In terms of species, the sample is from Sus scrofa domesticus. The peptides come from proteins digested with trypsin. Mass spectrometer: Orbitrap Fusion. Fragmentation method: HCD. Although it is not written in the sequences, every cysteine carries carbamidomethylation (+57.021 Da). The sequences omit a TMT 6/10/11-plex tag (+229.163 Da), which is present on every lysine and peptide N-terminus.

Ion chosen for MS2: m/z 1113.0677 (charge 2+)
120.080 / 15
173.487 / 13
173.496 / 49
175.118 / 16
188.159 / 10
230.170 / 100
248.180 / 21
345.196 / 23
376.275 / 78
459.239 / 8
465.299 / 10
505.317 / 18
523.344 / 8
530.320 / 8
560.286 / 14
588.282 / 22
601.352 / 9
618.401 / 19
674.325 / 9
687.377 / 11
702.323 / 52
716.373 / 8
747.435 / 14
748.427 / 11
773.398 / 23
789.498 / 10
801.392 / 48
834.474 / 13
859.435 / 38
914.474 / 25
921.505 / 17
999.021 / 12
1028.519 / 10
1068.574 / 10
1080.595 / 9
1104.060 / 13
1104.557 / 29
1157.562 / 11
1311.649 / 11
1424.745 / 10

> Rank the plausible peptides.
- DNENVINEFSSELEK	99%

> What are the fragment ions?
120.080: imm F, 230.170: cleaved tag, 345.196: b1+, 376.275: y1+, 459.239: b2+, 505.317: y2+, 560.286: a3+, 588.282: b3+, 618.401: y3+, 674.325: a4+, 702.323: b4+, 773.398: a5+, 801.392: b5+, 834.474: y5+, 914.474: b6+, 921.505: y6+, 1028.519: b7+, 1068.574: y7+, 1104.060: precursor-H2O++, 1104.557: precursor-NH3++, 1157.562: b8+, 1311.649: y9+, 1424.745: y10+

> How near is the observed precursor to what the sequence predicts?
The error is -2.5 ppm relative to the theoretical m/z of 1113.0705.

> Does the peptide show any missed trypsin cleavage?
Count: 0.

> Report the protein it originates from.
Fibrinogen beta chain (A0A8D0Z5X4), residues 168 to 182; number of other genes with the same peptide: 8.